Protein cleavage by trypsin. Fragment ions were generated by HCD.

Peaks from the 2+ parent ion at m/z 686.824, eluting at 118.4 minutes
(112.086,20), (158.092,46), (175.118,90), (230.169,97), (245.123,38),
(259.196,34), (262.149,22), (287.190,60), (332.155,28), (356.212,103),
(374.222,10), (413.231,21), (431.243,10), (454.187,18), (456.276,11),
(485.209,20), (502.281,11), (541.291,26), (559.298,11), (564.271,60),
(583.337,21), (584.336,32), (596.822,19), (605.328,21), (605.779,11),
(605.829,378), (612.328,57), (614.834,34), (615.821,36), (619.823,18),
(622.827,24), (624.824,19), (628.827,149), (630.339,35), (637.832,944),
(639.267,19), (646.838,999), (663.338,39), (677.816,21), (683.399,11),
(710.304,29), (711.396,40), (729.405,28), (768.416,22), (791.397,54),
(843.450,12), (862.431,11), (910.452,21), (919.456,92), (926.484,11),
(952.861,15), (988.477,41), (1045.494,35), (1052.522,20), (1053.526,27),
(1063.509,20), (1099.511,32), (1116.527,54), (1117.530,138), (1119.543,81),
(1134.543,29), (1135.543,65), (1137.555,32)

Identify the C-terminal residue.
R, arginine.

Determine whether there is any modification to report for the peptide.
Yes, the following: a TMT 6/10/11-plex tag on the N-terminus and phosphorylation on S2.

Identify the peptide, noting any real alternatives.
{"[+229.1629]-GS[+79.9663]GAGAVGGTSSR": 0.99}

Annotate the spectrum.
immonium R-NH3: 112.086
y1-NH3: 158.092
y1: 175.118
whole tag: 230.169
y2-NH3: 245.123
a1: 259.196
y2: 262.149
b1: 287.190
y3-NH3: 332.155
b2-H3PO4: 356.212
b3-H3PO4: 413.231
b2: 454.187
b5-H3PO4: 541.291
y6: 564.271
b6-H3PO4: 612.328
precursor-H3PO4(2+): 637.832
b5: 639.267
y7: 663.338
precursor-H2O(2+): 677.816
b6: 710.304
b7-H3PO4: 711.396
b8-H3PO4: 768.416
y9: 791.397
y10: 862.431
y11: 919.456
b10-H3PO4: 926.484
y12-H3PO4: 988.477